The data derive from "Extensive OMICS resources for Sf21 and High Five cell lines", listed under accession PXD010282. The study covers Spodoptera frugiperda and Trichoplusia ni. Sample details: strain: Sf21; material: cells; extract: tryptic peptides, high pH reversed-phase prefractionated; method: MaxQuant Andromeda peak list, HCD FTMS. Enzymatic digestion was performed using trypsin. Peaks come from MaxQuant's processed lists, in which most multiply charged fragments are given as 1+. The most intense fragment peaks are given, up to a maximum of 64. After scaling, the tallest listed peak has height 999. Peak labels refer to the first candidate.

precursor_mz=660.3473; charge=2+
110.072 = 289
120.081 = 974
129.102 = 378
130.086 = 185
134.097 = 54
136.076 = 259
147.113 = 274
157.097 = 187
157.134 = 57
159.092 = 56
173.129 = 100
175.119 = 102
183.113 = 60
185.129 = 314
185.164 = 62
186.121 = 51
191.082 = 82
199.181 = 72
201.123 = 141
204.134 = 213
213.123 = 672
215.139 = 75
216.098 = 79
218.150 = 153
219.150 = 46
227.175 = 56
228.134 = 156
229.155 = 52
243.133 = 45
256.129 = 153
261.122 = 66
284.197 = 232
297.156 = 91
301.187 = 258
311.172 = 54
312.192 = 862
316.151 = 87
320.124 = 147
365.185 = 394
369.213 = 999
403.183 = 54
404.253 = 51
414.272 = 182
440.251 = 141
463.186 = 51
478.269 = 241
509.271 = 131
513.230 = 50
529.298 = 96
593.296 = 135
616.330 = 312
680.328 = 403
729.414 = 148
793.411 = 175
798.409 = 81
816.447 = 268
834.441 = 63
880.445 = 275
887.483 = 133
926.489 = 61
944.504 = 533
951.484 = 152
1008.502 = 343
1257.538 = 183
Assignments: y1 = 147.113; y2 = 218.150; y3 = 365.185; y4 = 478.269; y5 = 593.296; y6 = 680.328; y7 = 793.411; y8 = 880.445; y9 = 951.484; y10 = 1008.502; b2 = 213.123; b3 = 312.192; b4 = 369.213; b5 = 440.251; y1-18 = 129.102; y1-17 = 130.086; y2-17 = 201.123; y3-64 = 301.187; y4-64 = 414.272; y5-64 = 529.298; y6-64 = 616.330; y7-64 = 729.414; y8-64 = 816.447; y9-64 = 887.483; y10-64 = 944.504; b6-18 = 509.271; a2 = 185.129; a3 = 284.197; int(VG) = 157.097; int(GAS) = 216.098; int(VGA) = 228.134; int(LSD) = 316.151; int(SLSD) = 403.183; int(SDIM(+15.99)) = 463.186
Peptide: (+27.99)-AIVGASLSDIM(+15.99)AK
How sure: strong, 90%
Could also be: -
Modified residues: formylation on the N-terminus and oxidation on M11; Formula: C56H98N14O20S; Calculated monoisotopic mass: 1318.6803 Da; Precursor error: -0.2 ppm; Share of listed intensity explained: 71%; Cleavages seen: 11 of 12; Observed mass: 1318.680 Da